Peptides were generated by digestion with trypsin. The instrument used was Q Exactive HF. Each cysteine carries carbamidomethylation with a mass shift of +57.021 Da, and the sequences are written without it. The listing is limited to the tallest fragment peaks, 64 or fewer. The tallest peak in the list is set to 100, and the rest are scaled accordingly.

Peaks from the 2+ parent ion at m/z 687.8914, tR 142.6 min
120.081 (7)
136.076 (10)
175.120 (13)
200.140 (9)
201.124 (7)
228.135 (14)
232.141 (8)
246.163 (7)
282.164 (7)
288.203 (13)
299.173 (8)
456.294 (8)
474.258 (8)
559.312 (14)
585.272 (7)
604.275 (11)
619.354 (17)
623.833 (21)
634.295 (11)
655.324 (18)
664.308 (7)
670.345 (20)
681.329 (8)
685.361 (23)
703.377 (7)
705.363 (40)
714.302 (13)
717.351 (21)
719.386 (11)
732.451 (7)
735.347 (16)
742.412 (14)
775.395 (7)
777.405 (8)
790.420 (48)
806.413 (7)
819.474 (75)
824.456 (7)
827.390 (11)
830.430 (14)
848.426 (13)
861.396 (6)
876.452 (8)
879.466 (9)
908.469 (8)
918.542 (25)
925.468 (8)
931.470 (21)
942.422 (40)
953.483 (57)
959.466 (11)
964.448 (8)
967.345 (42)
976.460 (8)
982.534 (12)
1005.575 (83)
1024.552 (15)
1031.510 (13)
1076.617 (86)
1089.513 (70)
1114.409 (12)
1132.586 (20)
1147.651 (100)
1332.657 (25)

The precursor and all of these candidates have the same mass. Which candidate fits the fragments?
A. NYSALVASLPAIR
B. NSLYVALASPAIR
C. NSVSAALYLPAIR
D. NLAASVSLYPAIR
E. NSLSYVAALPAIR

D, which is NLAASVSLYPAIR.

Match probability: 99%
Fragment assignments:
* 136.076 = imm. Y
* 175.120 = y1
* 200.140 = a2
* 228.135 = b2
* 288.203 = y2
* 299.173 = b3
* 456.294 = y4
* 619.354 = y5
* 819.474 = y7
* 918.542 = y8
* 1005.575 = y9
* 1076.617 = y10
* 1147.651 = y11